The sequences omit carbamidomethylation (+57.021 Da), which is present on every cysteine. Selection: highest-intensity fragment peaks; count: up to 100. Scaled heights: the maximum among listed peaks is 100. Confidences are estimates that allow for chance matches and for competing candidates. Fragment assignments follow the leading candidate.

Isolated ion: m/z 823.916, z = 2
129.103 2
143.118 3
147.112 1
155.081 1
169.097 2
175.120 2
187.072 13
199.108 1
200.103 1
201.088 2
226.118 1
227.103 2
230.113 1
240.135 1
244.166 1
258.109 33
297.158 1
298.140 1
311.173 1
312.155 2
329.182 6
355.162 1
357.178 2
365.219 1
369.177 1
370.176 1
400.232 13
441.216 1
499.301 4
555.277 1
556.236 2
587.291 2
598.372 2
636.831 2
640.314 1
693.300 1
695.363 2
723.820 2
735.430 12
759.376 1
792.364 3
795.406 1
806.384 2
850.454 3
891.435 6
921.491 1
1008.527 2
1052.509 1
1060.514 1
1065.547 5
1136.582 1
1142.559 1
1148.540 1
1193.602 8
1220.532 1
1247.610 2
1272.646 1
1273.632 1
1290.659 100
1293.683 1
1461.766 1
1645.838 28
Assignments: y1+ (175.120), y3+ (400.232), y4+ (499.301), y5+ (598.372), y6+ (735.430), y7+ (850.454), y8+ (921.491), y9+ (1008.527), y10+ (1065.547), y11+ (1136.582), y12+ (1193.602), y13+ (1290.659), y14++ (695.363), y16++ (795.406), b2+ (187.072), b3+ (258.109), b4+ (357.178), b13+ (1148.540), b14+ (1247.610), y13-H2O+ (1272.646), y13-NH3+ (1273.632), y13-H2O++ (636.831), a3+ (230.113), a4+ (329.182), internal-PG (155.081), internal-EA (201.088), internal-PQ (226.118), internal-PGAGS (370.176)
Ranked matches:
* GEAVPGAGSADHVVPQR (0.99)
PTMs: none
Molecular formula: C69H111N23O24
Theoretical neutral mass: 1645.8172 Da
Cleavages seen: 15 of 16
Precursor neutral mass: 1645.817 Da
Order not fixed by the main ion series: P15-Q16

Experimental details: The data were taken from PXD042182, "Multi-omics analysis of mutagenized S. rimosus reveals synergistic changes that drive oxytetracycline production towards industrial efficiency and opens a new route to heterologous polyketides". Taxonomy: Streptomyces rimosus subsp. rimosus. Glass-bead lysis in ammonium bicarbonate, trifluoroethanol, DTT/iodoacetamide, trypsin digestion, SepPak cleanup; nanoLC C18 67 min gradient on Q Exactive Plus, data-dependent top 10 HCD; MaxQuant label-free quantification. Recorded for this sample: material: cells. The digesting enzyme was trypsin. Processing: isotope clusters collapsed and converted to charge 1; other peaks left as measured.